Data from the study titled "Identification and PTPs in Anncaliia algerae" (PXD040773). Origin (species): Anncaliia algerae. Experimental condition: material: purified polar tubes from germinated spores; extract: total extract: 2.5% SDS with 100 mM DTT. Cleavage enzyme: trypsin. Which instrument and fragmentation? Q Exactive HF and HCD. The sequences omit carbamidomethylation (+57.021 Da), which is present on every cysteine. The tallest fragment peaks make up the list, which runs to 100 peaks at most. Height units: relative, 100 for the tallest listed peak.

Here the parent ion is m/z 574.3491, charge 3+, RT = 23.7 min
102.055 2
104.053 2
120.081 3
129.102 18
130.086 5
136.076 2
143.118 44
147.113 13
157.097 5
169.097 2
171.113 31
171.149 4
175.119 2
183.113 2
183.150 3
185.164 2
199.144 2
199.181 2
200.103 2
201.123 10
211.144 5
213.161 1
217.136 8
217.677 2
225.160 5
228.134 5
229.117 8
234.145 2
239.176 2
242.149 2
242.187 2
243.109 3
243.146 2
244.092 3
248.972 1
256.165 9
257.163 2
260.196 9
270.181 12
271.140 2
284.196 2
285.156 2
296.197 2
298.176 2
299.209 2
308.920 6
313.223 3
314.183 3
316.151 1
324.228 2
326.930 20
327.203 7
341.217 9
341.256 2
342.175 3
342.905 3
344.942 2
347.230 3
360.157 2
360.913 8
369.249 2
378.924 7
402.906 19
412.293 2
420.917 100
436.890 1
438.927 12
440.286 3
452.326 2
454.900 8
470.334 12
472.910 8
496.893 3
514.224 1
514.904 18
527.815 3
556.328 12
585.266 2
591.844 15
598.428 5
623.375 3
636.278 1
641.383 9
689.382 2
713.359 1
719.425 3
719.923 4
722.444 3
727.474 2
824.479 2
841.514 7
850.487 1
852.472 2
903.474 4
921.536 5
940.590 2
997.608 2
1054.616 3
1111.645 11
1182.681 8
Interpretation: AVIGVVAGGGVNEKPILK
Match probability: 0.99
Mods: none
Elemental formula: C78H137N21O22
Monoisotopic mass: 1720.0247 Da
Bonds covered: 15 of 17
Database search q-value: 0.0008
Species: Anncaliia algerae
Annotated peaks: y1 147.11, y2 260.20, y4 470.33, y5 598.43, y6 727.47, y7 841.51, y8 940.59, y9 997.61, y10 1054.62, y10++ 527.82, y11 1111.65, y11++ 556.33, y12 1182.68, y12++ 591.84, y13++ 641.38, y15++ 719.43, b2 171.11, b3 284.20, b4 341.22, b5 440.29, y1-H2O 129.10, y1-NH3 130.09, y2-H2O 242.19, y4-H2O 452.33, y7-NH3 824.48, a2 143.12, a4 313.22, a5 412.29, int. VAG 228.13, int. AGGG 243.11, int. GVV 256.17, int. VIG 270.18, int. GVN 271.14, int. VAGG 285.16, int. PIL 324.23, int. GVVA 327.20, int. VIGV 369.25, Imm-E 102.06, y15++ 13C 719.92
Probably co-isolated: VEAQVYILSK/2 at m/z 575.33, with b2 229.12, y2 234.15, y3 347.23, y5 623.38, y6 722.44, y8 921.54